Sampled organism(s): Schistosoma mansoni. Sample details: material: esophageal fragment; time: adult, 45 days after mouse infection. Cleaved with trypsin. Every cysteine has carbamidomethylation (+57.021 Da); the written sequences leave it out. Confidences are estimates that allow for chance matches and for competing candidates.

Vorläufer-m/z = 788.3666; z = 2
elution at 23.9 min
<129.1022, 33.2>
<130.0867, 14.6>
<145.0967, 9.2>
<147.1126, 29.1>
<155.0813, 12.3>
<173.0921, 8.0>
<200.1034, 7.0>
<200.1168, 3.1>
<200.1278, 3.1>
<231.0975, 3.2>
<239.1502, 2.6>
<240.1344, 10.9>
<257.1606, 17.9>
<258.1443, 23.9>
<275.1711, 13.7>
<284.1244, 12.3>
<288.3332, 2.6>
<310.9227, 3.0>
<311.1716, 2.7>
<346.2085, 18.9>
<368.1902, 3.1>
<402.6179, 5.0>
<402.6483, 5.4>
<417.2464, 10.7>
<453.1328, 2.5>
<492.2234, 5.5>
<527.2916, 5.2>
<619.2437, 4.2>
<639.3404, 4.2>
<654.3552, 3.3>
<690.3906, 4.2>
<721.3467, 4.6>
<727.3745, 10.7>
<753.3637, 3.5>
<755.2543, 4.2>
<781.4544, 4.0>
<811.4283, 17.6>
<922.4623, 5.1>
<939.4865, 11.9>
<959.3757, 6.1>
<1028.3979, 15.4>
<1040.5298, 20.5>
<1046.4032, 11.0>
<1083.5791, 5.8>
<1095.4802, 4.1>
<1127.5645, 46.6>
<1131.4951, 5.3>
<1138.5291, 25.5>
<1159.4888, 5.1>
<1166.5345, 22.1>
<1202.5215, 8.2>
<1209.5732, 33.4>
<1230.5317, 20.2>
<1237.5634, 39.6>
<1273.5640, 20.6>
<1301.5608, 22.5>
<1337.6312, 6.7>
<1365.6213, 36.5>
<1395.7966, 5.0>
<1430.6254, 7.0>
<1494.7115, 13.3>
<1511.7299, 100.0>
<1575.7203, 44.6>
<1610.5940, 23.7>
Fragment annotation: no ion series assigned
Suggested sequence: unassigned
Neutral mass: 1574.719 Da